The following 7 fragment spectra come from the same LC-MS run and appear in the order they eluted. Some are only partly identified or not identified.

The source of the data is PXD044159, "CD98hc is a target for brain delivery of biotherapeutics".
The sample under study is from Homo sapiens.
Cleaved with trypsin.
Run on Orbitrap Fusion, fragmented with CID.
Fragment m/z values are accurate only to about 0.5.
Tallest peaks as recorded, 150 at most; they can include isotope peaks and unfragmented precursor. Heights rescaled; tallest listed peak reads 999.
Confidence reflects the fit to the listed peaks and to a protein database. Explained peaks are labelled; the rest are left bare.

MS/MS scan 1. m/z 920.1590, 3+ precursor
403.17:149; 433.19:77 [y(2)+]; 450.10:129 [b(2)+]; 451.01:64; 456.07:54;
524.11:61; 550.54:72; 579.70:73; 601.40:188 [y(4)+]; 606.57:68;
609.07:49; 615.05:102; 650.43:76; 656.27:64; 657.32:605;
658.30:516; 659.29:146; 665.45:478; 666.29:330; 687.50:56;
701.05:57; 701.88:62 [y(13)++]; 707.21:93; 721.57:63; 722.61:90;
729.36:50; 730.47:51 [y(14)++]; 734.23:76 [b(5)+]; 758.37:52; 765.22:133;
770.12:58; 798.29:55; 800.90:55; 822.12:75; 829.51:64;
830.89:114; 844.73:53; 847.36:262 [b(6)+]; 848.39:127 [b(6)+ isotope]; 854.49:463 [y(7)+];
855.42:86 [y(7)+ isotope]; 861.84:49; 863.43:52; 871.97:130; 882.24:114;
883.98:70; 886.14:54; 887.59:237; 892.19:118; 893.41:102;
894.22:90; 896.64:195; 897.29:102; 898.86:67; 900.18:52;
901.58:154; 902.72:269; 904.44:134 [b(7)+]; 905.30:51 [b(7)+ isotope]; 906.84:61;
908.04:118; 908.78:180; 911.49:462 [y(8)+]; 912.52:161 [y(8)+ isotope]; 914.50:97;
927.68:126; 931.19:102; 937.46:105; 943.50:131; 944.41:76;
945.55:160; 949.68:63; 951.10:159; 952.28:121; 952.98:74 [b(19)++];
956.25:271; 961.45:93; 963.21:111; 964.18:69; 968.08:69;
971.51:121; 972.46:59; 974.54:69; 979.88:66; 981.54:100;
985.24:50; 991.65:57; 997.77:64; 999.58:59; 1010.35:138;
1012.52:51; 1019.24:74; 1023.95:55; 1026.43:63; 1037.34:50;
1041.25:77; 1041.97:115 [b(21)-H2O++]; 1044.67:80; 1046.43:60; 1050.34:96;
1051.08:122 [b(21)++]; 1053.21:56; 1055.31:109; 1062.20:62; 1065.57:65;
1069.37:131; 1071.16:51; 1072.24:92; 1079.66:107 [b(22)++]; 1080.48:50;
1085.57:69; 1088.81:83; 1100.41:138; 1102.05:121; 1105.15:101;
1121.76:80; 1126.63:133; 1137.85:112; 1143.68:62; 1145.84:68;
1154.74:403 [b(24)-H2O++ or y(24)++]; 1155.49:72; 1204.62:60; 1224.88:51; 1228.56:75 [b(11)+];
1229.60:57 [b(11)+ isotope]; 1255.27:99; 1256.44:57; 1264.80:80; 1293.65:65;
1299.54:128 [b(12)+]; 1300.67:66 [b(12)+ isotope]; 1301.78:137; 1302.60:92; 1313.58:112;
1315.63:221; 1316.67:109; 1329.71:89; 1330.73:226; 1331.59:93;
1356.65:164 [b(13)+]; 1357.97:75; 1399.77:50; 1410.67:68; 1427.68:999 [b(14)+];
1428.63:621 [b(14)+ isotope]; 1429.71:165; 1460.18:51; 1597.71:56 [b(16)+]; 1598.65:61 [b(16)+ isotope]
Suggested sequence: [+229.1629]-GYP[+15.9949]GNIGPVGAAGAP[+15.9949]GP[+15.9949]HGPVGPAGK[+229.1629] (low); or [+229.1629]-GYP[+15.9949]GNIGPVGAAGAP[+15.9949]GPH[+15.9949]GPVGPAGK[+229.1629] (very low)

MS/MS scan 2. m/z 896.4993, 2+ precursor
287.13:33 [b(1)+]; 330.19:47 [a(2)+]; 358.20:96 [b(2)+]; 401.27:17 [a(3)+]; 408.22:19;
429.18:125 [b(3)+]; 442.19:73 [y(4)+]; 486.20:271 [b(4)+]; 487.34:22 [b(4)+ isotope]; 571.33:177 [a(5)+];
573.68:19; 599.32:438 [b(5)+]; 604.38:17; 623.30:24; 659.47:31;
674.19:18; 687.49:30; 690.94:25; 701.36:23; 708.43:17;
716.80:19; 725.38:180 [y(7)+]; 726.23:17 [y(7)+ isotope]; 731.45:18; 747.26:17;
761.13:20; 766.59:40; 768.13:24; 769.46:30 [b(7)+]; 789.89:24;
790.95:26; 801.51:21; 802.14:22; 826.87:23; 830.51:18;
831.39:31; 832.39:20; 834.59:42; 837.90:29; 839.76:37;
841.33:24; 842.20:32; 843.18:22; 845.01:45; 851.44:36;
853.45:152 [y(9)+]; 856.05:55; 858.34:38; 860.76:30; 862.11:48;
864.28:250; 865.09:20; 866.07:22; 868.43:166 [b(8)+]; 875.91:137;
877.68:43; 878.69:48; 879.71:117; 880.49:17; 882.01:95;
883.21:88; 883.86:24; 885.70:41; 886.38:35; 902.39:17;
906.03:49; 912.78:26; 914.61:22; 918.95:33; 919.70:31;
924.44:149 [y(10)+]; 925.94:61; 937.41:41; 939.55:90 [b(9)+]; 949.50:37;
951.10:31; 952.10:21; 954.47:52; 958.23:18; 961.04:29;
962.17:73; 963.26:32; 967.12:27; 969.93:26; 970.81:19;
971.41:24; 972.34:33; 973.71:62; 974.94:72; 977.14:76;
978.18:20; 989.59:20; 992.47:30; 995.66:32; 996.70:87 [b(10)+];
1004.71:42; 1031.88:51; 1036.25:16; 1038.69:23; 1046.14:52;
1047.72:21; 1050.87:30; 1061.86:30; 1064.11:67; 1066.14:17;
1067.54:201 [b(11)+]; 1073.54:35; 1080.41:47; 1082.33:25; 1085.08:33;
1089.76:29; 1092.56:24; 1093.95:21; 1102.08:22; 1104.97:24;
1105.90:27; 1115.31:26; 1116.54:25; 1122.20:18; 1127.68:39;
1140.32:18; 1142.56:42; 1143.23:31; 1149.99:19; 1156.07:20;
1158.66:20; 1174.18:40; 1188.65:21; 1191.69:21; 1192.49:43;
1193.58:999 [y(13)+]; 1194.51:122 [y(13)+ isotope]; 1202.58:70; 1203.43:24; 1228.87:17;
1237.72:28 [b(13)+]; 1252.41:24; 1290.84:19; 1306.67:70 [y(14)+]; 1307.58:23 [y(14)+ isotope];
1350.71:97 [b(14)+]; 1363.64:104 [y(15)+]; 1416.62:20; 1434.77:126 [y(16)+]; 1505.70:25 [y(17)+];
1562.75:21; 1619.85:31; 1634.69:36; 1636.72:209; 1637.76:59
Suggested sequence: [+229.1629]-GAAGLP[+15.9949]GVAGAP[+15.9949]GLP[+15.9949]GPR (moderate)

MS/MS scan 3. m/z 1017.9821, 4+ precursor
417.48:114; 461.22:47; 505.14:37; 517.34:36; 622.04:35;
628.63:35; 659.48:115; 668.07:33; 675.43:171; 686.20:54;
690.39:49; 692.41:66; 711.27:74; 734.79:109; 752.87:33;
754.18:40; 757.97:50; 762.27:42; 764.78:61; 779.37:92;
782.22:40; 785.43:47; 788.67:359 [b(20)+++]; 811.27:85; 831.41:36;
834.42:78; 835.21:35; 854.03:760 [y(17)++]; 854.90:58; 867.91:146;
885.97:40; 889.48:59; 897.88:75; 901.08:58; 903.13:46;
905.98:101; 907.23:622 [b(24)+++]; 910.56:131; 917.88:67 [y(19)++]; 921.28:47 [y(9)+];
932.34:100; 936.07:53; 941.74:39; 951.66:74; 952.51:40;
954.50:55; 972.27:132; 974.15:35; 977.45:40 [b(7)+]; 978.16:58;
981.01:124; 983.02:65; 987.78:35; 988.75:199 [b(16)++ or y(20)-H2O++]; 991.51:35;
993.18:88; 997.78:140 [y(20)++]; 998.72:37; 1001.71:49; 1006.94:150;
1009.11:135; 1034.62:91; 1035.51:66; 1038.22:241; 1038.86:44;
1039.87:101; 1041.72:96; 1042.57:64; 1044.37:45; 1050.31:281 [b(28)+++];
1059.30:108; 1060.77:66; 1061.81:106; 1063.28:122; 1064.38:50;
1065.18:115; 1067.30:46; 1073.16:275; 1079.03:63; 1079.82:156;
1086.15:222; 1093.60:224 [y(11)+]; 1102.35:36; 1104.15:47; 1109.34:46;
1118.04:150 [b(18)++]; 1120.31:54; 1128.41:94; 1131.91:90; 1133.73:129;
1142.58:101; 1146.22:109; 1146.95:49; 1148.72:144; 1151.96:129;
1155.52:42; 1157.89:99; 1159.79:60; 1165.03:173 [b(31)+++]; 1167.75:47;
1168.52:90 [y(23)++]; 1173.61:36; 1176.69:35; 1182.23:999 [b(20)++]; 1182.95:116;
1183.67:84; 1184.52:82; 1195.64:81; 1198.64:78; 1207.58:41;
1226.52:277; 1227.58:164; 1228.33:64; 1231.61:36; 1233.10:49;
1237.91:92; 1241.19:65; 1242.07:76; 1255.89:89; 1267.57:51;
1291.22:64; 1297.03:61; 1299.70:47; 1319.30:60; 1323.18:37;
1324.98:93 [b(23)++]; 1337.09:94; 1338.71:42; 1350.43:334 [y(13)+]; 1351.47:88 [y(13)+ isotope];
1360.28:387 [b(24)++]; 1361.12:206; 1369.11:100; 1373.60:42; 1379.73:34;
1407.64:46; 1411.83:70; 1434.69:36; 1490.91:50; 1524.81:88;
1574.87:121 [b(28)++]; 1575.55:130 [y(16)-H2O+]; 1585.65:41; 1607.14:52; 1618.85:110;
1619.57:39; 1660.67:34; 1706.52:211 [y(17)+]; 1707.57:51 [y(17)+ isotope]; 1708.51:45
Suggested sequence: [+229.1629]-LSAHTHTLSLTDINELVC[+57.0215]GAP[+15.9949]GDAPC[+57.0215]ATSPC[+57.0215]GGAGC[+57.0215]R (low)

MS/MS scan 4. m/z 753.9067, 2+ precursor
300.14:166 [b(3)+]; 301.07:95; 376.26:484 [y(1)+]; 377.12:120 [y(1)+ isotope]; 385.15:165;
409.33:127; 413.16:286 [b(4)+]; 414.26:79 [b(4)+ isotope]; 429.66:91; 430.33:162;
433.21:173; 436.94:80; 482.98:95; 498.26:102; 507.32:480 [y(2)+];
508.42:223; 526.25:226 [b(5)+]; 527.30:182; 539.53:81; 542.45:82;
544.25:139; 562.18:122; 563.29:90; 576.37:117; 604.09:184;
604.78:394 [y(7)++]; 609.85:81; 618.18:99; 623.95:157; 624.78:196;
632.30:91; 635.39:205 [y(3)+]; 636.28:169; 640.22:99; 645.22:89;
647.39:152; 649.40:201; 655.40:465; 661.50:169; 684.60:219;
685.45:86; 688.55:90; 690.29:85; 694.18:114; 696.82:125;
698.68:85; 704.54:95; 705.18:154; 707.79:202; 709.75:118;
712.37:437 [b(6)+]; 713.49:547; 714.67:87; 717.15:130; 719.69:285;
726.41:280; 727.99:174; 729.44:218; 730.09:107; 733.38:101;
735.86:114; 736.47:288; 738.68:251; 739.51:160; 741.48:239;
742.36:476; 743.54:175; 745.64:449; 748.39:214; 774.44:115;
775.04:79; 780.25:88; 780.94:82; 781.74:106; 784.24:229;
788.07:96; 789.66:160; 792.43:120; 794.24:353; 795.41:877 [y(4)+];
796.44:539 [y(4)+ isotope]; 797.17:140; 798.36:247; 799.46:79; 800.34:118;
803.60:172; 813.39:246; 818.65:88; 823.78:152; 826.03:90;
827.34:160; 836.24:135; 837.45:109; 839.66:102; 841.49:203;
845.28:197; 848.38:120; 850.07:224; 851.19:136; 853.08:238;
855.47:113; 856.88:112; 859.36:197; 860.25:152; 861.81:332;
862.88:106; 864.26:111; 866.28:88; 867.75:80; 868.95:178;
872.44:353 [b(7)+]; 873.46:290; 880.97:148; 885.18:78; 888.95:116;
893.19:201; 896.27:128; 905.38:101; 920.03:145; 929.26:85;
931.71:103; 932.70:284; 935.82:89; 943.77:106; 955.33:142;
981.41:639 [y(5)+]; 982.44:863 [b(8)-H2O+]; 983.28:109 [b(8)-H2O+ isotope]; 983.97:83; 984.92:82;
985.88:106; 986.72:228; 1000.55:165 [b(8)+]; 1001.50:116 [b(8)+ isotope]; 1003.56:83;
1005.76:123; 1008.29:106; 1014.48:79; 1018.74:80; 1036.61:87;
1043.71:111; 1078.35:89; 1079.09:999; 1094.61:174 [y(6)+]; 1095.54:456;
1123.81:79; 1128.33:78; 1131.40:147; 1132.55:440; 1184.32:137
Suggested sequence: DALLLWC[+57.0215]QMK[+229.1629] (very high)
Elemental formula: C65[13C]4H112N15[15N]O17S2; Backbone bonds with an ion: 7 of 9; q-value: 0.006

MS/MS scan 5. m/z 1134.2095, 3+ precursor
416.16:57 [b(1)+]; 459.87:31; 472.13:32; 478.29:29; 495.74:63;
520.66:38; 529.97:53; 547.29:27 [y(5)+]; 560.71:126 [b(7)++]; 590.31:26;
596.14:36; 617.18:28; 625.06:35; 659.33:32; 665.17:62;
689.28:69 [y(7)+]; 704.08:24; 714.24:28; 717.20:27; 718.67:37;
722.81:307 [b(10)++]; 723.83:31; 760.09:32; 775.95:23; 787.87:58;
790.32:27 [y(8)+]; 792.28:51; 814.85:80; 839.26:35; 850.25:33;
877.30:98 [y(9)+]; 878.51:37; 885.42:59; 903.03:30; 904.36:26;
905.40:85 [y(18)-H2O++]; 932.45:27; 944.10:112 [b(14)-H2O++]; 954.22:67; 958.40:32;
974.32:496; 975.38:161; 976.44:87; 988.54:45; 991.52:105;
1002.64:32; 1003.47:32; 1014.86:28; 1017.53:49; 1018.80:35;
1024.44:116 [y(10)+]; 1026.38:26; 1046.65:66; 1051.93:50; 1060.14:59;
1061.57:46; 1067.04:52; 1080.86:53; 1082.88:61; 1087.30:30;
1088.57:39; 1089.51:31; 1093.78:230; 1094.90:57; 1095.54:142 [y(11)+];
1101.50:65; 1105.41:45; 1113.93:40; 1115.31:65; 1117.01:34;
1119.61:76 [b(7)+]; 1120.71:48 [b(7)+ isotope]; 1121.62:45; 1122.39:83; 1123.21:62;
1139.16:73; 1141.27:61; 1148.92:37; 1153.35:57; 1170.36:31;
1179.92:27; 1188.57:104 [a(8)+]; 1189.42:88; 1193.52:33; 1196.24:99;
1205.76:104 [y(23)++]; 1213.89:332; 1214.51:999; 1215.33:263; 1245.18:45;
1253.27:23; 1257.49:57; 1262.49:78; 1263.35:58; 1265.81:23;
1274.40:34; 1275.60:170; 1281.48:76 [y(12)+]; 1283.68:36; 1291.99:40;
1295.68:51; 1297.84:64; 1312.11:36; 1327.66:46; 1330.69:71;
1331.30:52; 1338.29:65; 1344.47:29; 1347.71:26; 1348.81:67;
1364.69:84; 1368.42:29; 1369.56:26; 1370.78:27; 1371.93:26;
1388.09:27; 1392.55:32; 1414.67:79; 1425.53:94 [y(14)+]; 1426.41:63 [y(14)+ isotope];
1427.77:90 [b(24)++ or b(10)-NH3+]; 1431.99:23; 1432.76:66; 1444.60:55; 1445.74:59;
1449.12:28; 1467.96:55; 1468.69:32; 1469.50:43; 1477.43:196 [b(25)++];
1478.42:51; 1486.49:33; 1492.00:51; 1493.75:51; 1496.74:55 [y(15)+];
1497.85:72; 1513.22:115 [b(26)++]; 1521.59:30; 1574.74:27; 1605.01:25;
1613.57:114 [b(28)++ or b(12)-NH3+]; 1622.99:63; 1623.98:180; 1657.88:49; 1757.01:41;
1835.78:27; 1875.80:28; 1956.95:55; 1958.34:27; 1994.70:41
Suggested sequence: [+229.1629]-WPNLIHEPLDQ[+0.9840]GNC[+57.0215]AGSWAFSTAAVASDR (low); or [+229.1629]-WPNLIHEPLDQGN[+0.9840]C[+57.0215]AGSWAFSTAAVASDR (very low); or [+229.1629]-WPN[+0.9840]LIHEPLDQGNC[+57.0215]AGSWAFSTAAVASDR (very low)

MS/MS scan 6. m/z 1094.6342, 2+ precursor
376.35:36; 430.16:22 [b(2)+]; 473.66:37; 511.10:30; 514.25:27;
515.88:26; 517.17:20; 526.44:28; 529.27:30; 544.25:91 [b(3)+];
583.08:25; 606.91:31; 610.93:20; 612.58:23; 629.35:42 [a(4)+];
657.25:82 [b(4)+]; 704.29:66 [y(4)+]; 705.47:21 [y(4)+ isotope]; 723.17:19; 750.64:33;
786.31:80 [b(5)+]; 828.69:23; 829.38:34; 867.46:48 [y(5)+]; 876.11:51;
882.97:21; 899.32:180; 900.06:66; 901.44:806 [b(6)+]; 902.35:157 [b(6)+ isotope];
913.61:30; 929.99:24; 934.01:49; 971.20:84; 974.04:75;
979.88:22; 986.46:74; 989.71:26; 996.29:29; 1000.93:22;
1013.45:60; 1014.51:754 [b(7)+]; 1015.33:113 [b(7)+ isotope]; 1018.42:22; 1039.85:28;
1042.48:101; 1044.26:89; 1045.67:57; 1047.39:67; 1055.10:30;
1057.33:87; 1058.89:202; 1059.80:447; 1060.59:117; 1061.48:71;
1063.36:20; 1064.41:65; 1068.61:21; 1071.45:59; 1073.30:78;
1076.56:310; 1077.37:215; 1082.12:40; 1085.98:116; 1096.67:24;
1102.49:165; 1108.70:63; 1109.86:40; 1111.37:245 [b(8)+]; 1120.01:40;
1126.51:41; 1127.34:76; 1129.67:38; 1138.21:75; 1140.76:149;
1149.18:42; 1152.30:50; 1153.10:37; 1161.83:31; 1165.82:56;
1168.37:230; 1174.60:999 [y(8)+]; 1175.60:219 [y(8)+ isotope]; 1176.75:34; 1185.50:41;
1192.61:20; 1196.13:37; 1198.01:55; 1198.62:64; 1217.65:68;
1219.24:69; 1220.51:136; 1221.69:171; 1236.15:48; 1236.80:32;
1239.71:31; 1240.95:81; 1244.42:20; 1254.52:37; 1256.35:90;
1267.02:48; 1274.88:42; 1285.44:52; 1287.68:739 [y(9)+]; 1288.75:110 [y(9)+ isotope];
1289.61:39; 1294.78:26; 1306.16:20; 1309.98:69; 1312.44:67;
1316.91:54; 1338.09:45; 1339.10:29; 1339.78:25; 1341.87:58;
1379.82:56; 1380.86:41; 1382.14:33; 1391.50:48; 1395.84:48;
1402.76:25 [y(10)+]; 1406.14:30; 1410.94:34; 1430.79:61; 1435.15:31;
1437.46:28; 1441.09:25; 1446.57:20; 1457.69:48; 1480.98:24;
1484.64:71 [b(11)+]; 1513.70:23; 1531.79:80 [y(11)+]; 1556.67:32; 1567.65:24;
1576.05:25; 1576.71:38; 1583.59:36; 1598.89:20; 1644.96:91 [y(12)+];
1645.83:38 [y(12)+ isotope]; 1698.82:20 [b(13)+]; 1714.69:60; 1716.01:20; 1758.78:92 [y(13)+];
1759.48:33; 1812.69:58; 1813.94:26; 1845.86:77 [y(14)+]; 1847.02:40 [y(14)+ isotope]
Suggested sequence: [+229.1629]-ISNIEDLPPLYTLNK[+229.1629] (very high)
Elemental formula: C95[13C]8H168N20[15N]2O29; Backbone bonds with an ion: 11 of 14; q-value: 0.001

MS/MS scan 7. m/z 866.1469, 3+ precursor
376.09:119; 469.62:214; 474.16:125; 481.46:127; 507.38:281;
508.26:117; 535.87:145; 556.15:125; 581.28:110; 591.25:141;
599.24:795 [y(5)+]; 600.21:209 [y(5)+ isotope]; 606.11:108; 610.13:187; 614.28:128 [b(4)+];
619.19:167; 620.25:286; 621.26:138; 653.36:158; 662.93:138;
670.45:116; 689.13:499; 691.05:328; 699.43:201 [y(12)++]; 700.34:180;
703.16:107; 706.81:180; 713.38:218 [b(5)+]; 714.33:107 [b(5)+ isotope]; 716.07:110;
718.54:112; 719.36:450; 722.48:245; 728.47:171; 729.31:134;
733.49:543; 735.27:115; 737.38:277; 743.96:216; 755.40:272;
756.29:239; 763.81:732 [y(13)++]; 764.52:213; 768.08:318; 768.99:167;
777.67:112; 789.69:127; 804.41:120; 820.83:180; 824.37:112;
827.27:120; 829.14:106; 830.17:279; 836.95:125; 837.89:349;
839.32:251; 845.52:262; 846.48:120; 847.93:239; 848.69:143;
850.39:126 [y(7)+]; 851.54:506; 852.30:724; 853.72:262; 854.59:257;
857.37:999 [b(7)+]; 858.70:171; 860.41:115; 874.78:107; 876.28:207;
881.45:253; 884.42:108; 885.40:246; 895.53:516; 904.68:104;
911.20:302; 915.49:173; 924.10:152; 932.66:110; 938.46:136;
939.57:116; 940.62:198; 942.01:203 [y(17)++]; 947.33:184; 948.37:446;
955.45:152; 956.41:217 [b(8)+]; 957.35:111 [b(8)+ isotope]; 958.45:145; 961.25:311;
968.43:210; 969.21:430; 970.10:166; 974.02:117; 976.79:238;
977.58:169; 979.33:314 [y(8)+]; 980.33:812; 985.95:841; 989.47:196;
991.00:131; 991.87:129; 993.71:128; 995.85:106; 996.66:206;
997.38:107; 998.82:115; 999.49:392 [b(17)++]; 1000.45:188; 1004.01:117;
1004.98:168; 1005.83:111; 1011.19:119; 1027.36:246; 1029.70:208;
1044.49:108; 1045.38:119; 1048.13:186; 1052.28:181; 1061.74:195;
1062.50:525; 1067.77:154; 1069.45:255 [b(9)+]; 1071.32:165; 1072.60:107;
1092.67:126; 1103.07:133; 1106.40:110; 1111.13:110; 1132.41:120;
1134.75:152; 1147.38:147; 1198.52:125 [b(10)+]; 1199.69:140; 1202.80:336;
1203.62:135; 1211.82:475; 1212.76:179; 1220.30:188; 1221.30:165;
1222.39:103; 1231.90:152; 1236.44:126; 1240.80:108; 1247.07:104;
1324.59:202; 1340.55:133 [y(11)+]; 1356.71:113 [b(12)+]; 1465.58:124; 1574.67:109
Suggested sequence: [+229.1629]-GLTIVGSVLEGTFLENHPQAQR with an M+1 precursor (moderate); or [+229.1629]-GLTIVGSVLEGTFLEN[+0.9840]HPQAQR (very low)